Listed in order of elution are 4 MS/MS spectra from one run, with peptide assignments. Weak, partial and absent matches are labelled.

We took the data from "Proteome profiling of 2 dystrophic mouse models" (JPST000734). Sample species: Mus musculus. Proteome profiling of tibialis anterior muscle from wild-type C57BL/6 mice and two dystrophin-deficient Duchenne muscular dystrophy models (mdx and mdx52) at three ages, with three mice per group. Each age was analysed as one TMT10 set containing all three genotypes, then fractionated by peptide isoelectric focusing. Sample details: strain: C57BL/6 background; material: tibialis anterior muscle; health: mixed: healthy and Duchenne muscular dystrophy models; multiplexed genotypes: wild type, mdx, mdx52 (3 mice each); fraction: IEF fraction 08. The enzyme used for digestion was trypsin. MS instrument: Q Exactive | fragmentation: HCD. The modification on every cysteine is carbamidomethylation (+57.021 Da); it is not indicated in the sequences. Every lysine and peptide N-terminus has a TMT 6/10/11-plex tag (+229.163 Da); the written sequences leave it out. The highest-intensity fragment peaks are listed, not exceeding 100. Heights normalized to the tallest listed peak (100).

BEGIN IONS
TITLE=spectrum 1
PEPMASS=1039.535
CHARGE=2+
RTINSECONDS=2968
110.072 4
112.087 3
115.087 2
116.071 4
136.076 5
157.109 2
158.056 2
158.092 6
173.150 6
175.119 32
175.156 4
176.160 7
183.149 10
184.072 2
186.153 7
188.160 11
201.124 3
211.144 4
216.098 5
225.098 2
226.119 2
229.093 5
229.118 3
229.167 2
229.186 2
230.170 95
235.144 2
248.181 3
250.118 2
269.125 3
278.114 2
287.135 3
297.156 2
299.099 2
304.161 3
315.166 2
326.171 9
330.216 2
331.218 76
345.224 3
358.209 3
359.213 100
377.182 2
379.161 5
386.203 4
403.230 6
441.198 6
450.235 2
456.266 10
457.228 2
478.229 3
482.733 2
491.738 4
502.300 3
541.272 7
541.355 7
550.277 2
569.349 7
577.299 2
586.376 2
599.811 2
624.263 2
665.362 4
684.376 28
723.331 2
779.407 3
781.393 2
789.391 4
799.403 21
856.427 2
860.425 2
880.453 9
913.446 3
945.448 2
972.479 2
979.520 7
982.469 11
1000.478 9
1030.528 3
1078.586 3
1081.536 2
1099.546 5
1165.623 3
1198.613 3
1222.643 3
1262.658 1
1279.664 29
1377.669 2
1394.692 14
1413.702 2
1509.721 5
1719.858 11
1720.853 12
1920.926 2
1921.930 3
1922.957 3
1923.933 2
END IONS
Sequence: EPLDDGGSVVTNYVVER
How sure: 0.99
Backbone bonds with an ion: 16 of 16; From protein: Titin (Ttn, A2ASS6)
Explained peaks: 112.087 R-NH3 immonium | 136.076 Y immonium | 157.109 y1-H2O | 158.092 y1-NH3 | 175.119 y1 | 183.149 internal PL-CO | 201.124 internal VT | 211.144 internal PL | 216.098 internal TN | 229.118 internal LD | 230.170 cleaved tag | 250.118 internal NY-CO | 278.114 internal NY | 287.135 y2-NH3 | 297.156 internal VTN-H2O | 304.161 y2 | 315.166 internal VTN | 326.171 internal PLD | 331.218 a1 | 359.213 b1 | 377.182 internal NYV | 379.161 internal TNY | 386.203 y3-NH3 | 403.230 y3 | 441.198 internal PLDD | 456.266 b2 | 478.229 internal VTNY | 502.300 y4 | 541.355 a3 | 569.349 b3 | 665.362 y5 | 684.376 b4 | 779.407 y6 | 781.393 b5-H2O | 799.403 b5 | 856.427 b6 | 860.425 y16++ | 880.453 y7 | 913.446 b7 | 972.479 a8 | 979.520 y8 | 982.469 b8-H2O | 1000.478 b8 | 1030.528 parent-H2O++ | 1078.586 y9 | 1081.536 b9-H2O | 1099.546 b9 | 1165.623 y10 | 1198.613 b10 | 1222.643 y11 | 1279.664 y12 | 1377.669 y13-NH3 | 1394.692 y13 | 1413.702 b12 | 1509.721 y14 | 1719.858 y16 | 1720.853 y16 M+1

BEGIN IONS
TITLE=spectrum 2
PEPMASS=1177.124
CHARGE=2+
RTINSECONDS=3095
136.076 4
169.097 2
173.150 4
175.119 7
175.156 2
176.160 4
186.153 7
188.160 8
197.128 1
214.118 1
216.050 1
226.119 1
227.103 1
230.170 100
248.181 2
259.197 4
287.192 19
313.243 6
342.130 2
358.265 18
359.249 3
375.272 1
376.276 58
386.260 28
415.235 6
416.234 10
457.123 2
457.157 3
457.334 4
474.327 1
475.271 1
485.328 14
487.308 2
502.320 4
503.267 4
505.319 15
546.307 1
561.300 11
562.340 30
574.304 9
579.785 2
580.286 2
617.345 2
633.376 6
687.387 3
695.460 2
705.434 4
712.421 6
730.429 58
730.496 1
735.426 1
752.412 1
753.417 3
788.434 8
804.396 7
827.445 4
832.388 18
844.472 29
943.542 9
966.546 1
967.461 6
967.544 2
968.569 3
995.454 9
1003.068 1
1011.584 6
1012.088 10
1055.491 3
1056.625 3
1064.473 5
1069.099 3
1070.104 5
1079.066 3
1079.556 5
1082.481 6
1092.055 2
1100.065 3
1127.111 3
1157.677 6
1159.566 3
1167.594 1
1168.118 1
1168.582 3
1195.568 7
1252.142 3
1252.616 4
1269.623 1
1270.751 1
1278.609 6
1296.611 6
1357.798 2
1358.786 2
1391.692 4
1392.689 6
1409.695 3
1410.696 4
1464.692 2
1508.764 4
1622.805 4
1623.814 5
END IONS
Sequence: ASDEVGDRDHRRPQEK
How sure: 0.45
Explained peaks: 230.170 cleaved tag | 358.265 y1-H2O | 359.249 y1-NH3 | 376.276 y1 | 475.271 a3 | 487.308 y2-H2O | 503.267 b3 | 505.319 y2 | 633.376 y3 | 712.421 y4-H2O | 730.429 y4 | 1168.118 parent-H2O++ | 1623.814 b12

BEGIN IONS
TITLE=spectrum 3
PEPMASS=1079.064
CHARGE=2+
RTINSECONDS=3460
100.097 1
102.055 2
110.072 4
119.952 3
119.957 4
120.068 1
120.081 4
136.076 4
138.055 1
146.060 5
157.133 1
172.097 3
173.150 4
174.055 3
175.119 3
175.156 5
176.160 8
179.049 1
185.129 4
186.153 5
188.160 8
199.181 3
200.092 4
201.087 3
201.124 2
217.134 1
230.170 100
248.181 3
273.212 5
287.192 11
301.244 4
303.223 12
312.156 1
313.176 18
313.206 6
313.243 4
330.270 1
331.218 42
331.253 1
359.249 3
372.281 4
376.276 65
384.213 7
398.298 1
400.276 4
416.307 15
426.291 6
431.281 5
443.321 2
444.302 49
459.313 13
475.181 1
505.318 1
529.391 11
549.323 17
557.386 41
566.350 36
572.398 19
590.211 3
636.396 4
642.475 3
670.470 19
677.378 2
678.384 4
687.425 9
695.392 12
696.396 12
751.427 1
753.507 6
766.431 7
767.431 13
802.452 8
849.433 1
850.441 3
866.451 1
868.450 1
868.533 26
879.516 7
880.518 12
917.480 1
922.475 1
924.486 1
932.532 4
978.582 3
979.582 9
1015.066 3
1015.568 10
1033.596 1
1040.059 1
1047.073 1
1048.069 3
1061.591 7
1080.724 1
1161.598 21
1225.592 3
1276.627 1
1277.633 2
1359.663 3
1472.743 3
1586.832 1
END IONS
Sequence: TIILM(+15.99)DPFDDDLM(+15.99)K
How sure: 0.99
Backbone bonds with an ion: 9 of 13; From protein: Long-chain-fatty-acid--CoA ligase 5 (Acsl5, Q8JZR0)
Explained peaks: 120.081 F immonium | 230.170 cleaved tag | 303.223 a1 | 331.218 b1 | 359.249 y1-NH3 | 376.276 y1 | 416.307 a2 | 426.291 b2-H2O | 444.302 b2 | 459.313 y2-CH4SO | 475.181 internal DPFD | 529.391 a3 | 557.386 b3 | 572.398 y3-CH4SO | 590.211 internal PFDDD | 636.396 y3 | 642.475 a4 | 670.470 b4 | 687.425 y4-CH4SO | 751.427 y4 | 753.507 b5-CH4SO | 802.452 y5-CH4SO | 866.451 y5 | 868.533 b6-CH4SO | 917.480 y6-CH4SO | 932.532 b6 | 1047.073 parent-CH4SO++ | 1161.598 y8-CH4SO | 1225.592 y8 | 1276.627 y9-CH4SO

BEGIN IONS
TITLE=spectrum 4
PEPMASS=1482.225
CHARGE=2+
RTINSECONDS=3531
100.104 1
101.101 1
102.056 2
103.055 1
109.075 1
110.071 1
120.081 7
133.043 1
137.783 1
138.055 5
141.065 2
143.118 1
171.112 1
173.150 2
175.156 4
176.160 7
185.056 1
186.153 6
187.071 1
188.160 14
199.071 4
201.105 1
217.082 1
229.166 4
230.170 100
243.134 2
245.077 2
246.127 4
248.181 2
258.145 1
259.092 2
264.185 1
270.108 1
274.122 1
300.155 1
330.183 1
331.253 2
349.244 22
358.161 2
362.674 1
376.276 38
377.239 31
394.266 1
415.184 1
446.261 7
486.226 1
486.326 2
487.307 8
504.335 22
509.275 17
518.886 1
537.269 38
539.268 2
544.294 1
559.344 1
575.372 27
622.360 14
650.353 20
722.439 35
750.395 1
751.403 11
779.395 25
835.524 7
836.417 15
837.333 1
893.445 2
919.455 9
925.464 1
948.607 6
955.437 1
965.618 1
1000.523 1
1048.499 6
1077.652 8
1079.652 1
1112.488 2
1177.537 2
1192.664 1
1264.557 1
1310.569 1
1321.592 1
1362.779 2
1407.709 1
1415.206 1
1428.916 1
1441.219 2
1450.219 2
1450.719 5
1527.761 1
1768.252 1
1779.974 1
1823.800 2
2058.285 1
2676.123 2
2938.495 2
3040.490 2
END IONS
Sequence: FCLEGM(+15.99)EESGSEGLDELIFAQK
How sure: 0.99
Backbone bonds with an ion: 14 of 21; From protein: Cytosolic non-specific dipeptidase (Cndp2, Q9D1A2)
Explained peaks: 102.056 E immonium | 120.081 F immonium | 133.043 C(cam) immonium | 143.118 internal GL-CO | 171.112 internal GL | 187.071 internal EG | 199.071 internal ES-H2O | 217.082 internal ES | 230.170 cleaved tag | 243.134 internal LE | 245.077 internal DE | 246.127 internal CL-CO | 259.092 internal EE | 274.122 internal CL | 300.155 internal LEG | 349.244 a1 | 358.161 internal LDE | 376.276 y1 | 377.239 b1 | 415.184 internal EGLD | 486.326 y2-H2O | 487.307 y2-NH3 | 504.335 y2 | 509.275 a2 | 537.269 b2 | 575.372 y3 | 622.360 a3 | 650.353 b3 | 722.439 y4 | 751.403 a4 | 779.395 b4 | 835.524 y5 | 836.417 b5 | 919.455 b6-CH4SO | 948.607 y6 | 1048.499 b7-CH4SO | 1077.652 y7 | 1112.488 b7 | 1177.537 b8-CH4SO | 1310.569 b9-H2O | 1321.592 b10-CH4SO | 1362.779 y10 | 1450.219 parent-CH4SO++ | 1450.719 parent-CH4SO++ M+1